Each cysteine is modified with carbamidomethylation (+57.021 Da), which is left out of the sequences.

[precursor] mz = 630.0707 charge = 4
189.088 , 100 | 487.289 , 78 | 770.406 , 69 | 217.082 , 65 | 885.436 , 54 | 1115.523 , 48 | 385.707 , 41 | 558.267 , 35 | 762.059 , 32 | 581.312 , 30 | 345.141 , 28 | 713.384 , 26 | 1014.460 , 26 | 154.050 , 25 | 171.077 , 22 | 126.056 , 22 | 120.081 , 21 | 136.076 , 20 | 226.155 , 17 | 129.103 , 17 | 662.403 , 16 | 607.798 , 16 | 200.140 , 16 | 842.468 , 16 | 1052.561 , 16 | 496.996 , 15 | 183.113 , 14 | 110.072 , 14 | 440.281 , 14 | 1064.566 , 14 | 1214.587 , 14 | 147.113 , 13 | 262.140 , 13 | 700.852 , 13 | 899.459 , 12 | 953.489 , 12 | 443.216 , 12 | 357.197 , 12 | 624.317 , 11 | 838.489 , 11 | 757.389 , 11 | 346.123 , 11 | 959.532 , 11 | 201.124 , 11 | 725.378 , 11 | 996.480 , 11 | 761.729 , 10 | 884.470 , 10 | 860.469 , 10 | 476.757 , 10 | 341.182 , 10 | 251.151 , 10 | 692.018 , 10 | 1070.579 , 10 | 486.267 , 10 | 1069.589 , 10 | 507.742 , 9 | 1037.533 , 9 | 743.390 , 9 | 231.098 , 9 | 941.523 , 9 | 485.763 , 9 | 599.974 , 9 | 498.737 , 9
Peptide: SEQVYLHFLSVVTEDGPEPKDK
Reliability: very strong
Not ruled out: n/a
Calculated mass: 2516.2435 Da; Mass error: +4.1 ppm; Backbone bonds with an ion: 15 of 21; Neutral mass: 2516.254 Da; Order not fixed by the main ion series: S1-E2, Y5-L6, H7-F8, S10-V11, P17-E18, P19-K20
Interpreted peaks:
189.088 , 100 [a2] | 487.289 , 78 [y4] | 770.406 , 69 [y7] | 217.082 , 65 [b2] | 885.436 , 54 [y8] | 1115.523 , 48 [y10] | 385.707 , 41 [y7^2] | 558.267 , 35 [y10^2] | 762.059 , 32 [unknown] | 581.312 , 30 [unknown] | 345.141 , 28 [b3] | 713.384 , 26 [y6] | 1014.460 , 26 [unknown] | 154.050 , 25 [unknown] | 171.077 , 22 [unknown] | 126.056 , 22 [unknown] | 120.081 , 21 [F immonium] | 136.076 , 20 [Y immonium] | 226.155 , 17 [int PK] | 129.103 , 17 [y1-18] | 662.403 , 16 [unknown] | 607.798 , 16 [y11^2] | 200.140 , 16 [unknown] | 842.468 , 16 [unknown] | 1052.561 , 16 [unknown] | 496.996 , 15 [unknown] | 183.113 , 14 [int LS-18] | 110.072 , 14 [H immonium] | 440.281 , 14 [unknown] | 1064.566 , 14 [unknown] | 1214.587 , 14 [y11] | 147.113 , 13 [y1] | 262.140 , 13 [y2] | 700.852 , 13 [y13^2] | 899.459 , 12 [y16^2] | 953.489 , 12 [unknown] | 443.216 , 12 [y8^2] | 357.197 , 12 [y6^2] | 624.317 , 11 [unknown] | 838.489 , 11 [unknown] | 757.389 , 11 [y14^2] | 346.123 , 11 [int TED] | 959.532 , 11 [unknown] | 201.124 , 11 [int LS] | 725.378 , 11 [unknown] | 996.480 , 11 [unknown] | 761.729 , 10 [unknown] | 884.470 , 10 [unknown] | 860.469 , 10 [unknown] | 476.757 , 10 [unknown] | 341.182 , 10 [int PKD] | 251.151 , 10 [int LH] | 692.018 , 10 [y18^3] | 1070.579 , 10 [unknown] | 486.267 , 10 [unknown] | 1069.589 , 10 [unknown] | 507.742 , 9 [y9^2] | 1037.533 , 9 [y18^2] | 743.390 , 9 [b13-18^2] | 231.098 , 9 [int TE] | 941.523 , 9 [unknown] | 485.763 , 9 [unknown] | 599.974 , 9 [y16^3] | 498.737 , 9 [y9-18^2]

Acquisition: Sample organism: Homo sapiens. The protein sample was treated with trypsin for digestion. The method of fragmentation was HCD.